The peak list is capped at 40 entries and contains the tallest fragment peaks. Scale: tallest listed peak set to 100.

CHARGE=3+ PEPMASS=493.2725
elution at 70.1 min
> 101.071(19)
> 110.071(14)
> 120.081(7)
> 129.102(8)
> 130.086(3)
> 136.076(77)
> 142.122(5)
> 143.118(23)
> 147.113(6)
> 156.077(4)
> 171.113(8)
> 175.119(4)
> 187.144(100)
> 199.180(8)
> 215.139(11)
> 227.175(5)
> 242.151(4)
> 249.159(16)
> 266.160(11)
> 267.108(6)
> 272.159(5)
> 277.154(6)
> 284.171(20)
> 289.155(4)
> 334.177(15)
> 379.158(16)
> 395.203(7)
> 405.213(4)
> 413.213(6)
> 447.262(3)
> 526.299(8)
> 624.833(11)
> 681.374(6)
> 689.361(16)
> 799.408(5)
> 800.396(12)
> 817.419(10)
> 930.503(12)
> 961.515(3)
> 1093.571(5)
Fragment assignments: 147.113: y1 +K, 284.171: y2 +H, 413.213: y3 +E, 526.299: y4 +L, 689.361: y5 +Y, 817.419: y6 +Q, 930.503: y7 +L, 1093.571: y8 +Y, 215.139: b2 +TL, 272.159: b3 +G, 129.102: y1-H2O, 130.086: y1-NH3, 266.160: y2-H2O, 395.203: y3-H2O, 799.408: y6-H2O, 800.396: y6-NH3, 187.144: a2, 143.118: internal LG-CO, 171.113: internal LG, 242.151: internal LQ, 249.159: internal LY-CO, 267.108: internal EH, 277.154: internal LY, 334.177: internal GLY, 405.213: internal YLQ, 447.262: internal LGLY, 101.071: Q immonium, 110.071: H immonium, 136.076: Y immonium
Proposed sequence: TLGLYLQYLEHK
Certainty: 99%
Mass error: -1.3 ppm; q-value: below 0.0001; Measured neutral mass: 1476.796 Da; Residues whose order the peaks leave open: T1-L2

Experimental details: Sample species: Drosophila melanogaster. The peptides come from proteins digested with trypsin. Note that the data were acquired on Q Exactive with HCD fragmentation.